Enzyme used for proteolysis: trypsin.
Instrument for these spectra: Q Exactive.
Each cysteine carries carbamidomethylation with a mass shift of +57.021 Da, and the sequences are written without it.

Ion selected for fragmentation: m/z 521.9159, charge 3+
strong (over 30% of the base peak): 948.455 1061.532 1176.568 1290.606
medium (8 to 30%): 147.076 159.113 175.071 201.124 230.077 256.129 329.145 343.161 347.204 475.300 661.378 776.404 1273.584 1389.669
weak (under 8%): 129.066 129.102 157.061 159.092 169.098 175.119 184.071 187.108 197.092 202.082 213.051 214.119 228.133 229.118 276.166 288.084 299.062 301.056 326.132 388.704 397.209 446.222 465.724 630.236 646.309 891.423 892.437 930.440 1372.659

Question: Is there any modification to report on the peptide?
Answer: No.

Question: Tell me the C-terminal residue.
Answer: R, that is, arginine.

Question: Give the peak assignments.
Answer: y1 at 175.119; y2 at 276.166; y3 at 347.204; y4 at 475.300; y5 at 661.378; y6 at 776.404; y6²⁺ at 388.704; y7 at 891.423; y7²⁺ at 446.222; y8 at 948.455; y9 at 1061.532; y10 at 1176.568; y11 at 1290.606; y12 at 1389.669; b2 at 175.071; y8-H2O at 930.440; y8-H2O²⁺ at 465.724; y11-NH3 at 1273.584; y12-NH3 at 1372.659; b2-H2O at 157.061; b3-H2O at 256.129; a2 at 147.076; int. SV-CO at 159.113; int. SV-H2O at 169.098; int. SV at 187.108; int. DI-CO at 201.124; int. ND-CO at 202.082; int. VN at 214.119; int. DI at 229.118; int. ND at 230.077; int. GDD at 288.084; int. VND at 329.145; int. NDI at 343.161; imm W at 159.092

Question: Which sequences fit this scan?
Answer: SSVNDIGDDWKATR
Estimated confidence: almost certain, 99%

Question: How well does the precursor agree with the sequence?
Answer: The mass error is -4.2 ppm, as the calculated m/z is 521.9181.

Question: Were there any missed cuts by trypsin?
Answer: The count is 1, after K11.

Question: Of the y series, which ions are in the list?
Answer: y1, y2, y3, y4, y5, y6, y7, y8, y9, y10, y11 and y12.

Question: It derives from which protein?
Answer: Avidin (AVD, P02701, Gallus gallus), residues 125 to 138.